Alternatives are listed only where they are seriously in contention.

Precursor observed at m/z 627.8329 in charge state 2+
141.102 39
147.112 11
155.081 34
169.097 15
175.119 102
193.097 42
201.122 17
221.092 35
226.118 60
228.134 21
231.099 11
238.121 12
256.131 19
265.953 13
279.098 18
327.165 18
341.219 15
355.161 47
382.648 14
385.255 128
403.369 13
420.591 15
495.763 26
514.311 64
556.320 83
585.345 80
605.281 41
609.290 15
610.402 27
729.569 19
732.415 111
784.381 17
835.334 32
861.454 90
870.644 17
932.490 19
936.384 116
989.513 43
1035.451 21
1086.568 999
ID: PAPGAEFAPNKR
Assignment confidence: 99%
Modifications: none
Molecular formula: C56H87N17O16
Calculated mass: 1253.6517 Da
Error: -0.3 ppm
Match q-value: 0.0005
Protein's organism: Mus musculus
Neutral mass: 1253.651 Da
Order taken from the database: P1-A2, P9-K11
Identified fragments:
mz,ion
141.102,a2
155.081,int. PG
169.097,b2
175.119,y1
226.118,int. APG
355.161,int. PGAE
514.311,y4
585.345,y5
732.415,y6
861.454,y7
932.490,y8
989.513,y9
1086.568,y10

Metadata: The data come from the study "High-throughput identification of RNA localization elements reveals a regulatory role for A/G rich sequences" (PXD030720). Organism: Mus musculus. Sample conditions: material: RNA pull-down eluate from differentiated neuronal cell lysate; extract: desthiobiotinylated RNA affinity purification. The enzyme used for digestion was trypsin. Measured on Q Exactive HF. The peak lists were processed by MaxQuant, which moves fragments of known charge to their 1+ m/z.